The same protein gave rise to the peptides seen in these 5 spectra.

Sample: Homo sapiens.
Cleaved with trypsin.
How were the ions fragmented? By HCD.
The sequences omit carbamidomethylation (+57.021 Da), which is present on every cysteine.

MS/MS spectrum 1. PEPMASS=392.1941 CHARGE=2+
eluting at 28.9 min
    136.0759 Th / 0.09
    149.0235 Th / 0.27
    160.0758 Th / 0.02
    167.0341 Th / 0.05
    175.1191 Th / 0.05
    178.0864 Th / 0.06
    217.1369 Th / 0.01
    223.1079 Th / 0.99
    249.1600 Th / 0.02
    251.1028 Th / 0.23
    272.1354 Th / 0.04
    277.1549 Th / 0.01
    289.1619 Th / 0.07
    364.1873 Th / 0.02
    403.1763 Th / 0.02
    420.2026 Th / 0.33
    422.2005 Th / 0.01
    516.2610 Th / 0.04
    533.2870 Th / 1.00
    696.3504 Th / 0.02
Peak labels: [(175.1191, "y1"), (289.1619, "y2"), (420.2026, "y3"), (533.2870, "y4"), (696.3504, "y5"), (251.1028, "b2"), (364.1873, "b3"), (272.1354, "y2-NH3"), (403.1763, "y3-NH3"), (516.2610, "y4-NH3"), (223.1079, "a2"), (249.1600, "internal YL-CO"), (277.1549, "internal YL"), (136.0759, "imm(Y)")]
Best match: SYLMNR
Conf.: 99%

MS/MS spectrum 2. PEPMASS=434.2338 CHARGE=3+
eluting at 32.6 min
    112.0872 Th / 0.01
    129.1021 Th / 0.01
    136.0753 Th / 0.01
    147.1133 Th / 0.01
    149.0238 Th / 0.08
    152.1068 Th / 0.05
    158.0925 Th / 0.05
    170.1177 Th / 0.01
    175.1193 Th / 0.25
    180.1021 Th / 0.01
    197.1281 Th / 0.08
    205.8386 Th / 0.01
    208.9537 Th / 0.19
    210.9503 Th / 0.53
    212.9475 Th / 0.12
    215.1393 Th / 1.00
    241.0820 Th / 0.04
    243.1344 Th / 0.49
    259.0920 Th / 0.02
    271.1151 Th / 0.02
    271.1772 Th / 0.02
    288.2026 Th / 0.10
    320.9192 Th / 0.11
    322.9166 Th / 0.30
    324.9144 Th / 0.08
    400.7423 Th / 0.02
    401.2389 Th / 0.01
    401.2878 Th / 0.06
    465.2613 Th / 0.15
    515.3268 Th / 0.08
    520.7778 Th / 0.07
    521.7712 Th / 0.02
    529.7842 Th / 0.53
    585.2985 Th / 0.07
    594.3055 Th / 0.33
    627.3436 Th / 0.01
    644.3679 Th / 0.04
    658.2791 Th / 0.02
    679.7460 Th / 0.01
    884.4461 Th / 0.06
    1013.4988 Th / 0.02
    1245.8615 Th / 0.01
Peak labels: [(175.1193, "y1"), (288.2026, "y2"), (401.2878, "y3"), (515.3268, "y4"), (644.3679, "y5"), (400.7423, "y6++"), (465.2613, "y7++"), (529.7842, "y8++"), (594.3055, "y9++"), (243.1344, "b2"), (1013.4988, "b8"), (158.0925, "y1-NH3"), (271.1772, "y2-NH3"), (627.3436, "y5-NH3"), (520.7778, "y8-H2O++"), (585.2985, "y9-H2O++"), (215.1393, "a2"), (241.0820, "internal EE-H2O"), (259.0920, "internal EE"), (112.0872, "imm(R-NH3)")]
Best match: LEEERENLLR
Conf.: 99%

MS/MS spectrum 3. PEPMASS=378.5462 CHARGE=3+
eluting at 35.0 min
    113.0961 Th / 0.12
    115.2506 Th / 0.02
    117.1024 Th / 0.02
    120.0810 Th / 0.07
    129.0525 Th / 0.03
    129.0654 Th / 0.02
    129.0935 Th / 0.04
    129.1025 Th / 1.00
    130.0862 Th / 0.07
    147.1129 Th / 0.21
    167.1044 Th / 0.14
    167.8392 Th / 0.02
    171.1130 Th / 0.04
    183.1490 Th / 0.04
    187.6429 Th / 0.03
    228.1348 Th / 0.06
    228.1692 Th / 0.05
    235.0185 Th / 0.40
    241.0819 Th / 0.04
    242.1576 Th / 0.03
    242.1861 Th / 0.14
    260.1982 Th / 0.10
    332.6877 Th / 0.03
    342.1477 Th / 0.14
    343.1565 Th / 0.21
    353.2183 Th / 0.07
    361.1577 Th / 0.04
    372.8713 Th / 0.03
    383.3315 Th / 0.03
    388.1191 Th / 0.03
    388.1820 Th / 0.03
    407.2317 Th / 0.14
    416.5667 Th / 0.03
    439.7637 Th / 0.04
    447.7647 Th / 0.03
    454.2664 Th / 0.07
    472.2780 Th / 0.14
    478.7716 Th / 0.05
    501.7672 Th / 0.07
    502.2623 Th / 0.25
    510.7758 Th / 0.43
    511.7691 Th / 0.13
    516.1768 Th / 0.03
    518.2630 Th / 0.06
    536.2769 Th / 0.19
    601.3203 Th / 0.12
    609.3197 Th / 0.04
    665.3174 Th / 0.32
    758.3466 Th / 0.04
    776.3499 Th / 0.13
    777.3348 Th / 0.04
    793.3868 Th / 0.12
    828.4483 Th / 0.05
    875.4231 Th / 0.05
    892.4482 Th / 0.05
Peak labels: [(147.1129, "y1"), (260.1982, "y2"), (407.2317, "y3"), (536.2769, "y4"), (665.3174, "y5"), (793.3868, "y6"), (892.4482, "y7"), (510.7758, "y8++"), (242.1861, "b2"), (129.1025, "y1-H2O"), (130.0862, "y1-NH3"), (472.2780, "y4-CH4SO"), (518.2630, "y4-H2O"), (601.3203, "y5-CH4SO"), (776.3499, "y6-NH3"), (388.1820, "y6-H2O++"), (828.4483, "y7-CH4SO"), (875.4231, "y7-NH3"), (501.7672, "y8-H2O++"), (502.2623, "y8-NH3++"), (372.8713, "prec-NH3+++"), (228.1348, "internal VQ"), (228.1692, "internal KV")]
Best match: LKVQEEM[+15.9949]LK
Conf.: 99%

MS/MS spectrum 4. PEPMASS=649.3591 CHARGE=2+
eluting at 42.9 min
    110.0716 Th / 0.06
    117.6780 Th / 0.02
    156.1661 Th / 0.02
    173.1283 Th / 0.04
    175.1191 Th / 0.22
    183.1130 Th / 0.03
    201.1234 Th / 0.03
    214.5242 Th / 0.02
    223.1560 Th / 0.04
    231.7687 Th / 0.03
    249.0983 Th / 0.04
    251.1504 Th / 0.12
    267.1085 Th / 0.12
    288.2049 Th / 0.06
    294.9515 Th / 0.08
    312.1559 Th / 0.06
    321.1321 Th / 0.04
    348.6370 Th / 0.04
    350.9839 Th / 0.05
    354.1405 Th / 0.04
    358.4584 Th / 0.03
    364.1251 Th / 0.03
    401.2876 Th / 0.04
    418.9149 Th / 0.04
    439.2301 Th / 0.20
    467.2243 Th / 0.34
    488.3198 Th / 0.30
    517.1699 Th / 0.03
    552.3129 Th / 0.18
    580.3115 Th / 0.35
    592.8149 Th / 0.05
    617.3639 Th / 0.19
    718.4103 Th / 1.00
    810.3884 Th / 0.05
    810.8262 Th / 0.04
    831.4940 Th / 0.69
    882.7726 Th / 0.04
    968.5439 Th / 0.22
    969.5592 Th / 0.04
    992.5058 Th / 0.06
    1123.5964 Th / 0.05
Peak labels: [(175.1191, "y1"), (288.2049, "y2"), (401.2876, "y3"), (488.3198, "y4"), (617.3639, "y5"), (718.4103, "y6"), (831.4940, "y7"), (968.5439, "y8"), (592.8149, "y10++"), (201.1234, "b2"), (467.2243, "b4"), (580.3115, "b5"), (810.3884, "b7"), (1123.5964, "b10"), (183.1130, "b2-H2O"), (312.1559, "b3-H2O"), (992.5058, "b9-H2O"), (173.1283, "a2"), (439.2301, "a4"), (552.3129, "a5"), (223.1560, "internal HL-CO"), (249.0983, "internal EH-H2O"), (251.1504, "internal HL"), (267.1085, "internal EH"), (354.1405, "internal SEH"), (110.0716, "imm(H)")]
Best match: LSEHLTESILR
Conf.: 99%

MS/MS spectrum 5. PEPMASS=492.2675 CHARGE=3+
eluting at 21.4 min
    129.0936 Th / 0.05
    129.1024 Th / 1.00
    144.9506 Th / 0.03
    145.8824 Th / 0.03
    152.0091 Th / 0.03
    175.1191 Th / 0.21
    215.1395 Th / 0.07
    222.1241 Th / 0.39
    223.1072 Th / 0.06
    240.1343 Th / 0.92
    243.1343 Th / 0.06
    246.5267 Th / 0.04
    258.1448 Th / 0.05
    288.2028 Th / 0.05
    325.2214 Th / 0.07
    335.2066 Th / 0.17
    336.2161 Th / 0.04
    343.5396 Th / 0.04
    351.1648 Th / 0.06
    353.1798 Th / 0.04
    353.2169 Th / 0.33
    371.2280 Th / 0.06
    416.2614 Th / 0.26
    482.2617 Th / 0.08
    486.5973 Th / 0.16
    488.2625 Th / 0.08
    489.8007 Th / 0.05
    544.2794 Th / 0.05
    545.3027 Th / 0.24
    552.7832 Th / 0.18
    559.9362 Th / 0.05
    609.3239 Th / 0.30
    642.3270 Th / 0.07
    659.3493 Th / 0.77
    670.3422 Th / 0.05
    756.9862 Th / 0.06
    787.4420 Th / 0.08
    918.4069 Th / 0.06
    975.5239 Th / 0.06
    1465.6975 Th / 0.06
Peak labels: [(175.1191, "y1"), (288.2028, "y2"), (416.2614, "y3"), (545.3027, "y4"), (659.3493, "y5"), (787.4420, "y6"), (975.5239, "y8"), (488.2625, "y8++"), (552.7832, "y9++"), (609.3239, "y10++"), (258.1448, "b2"), (371.2280, "b3"), (642.3270, "y5-NH3"), (544.2794, "y9-NH3++"), (240.1343, "b2-H2O"), (353.2169, "b3-H2O"), (482.2617, "b4-H2O"), (670.3422, "b6-H2O"), (486.5973, "prec-NH3+++"), (215.1395, "internal IE-CO"), (243.1343, "internal IE")]
Best match: EKIESTKNEQLR
Conf.: 99%

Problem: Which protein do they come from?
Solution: Guanylate-binding protein 4 (GBP4, Q96PP9).

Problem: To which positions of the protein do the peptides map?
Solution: SYLMNR (67-72), LSEHLTESILR (428-438), LEEERENLLR (549-558), LKVQEEMLK (568-576), EKIESTKNEQLR (595-606).

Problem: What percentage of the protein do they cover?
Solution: They account for 48 of the protein's 640 residues (8%).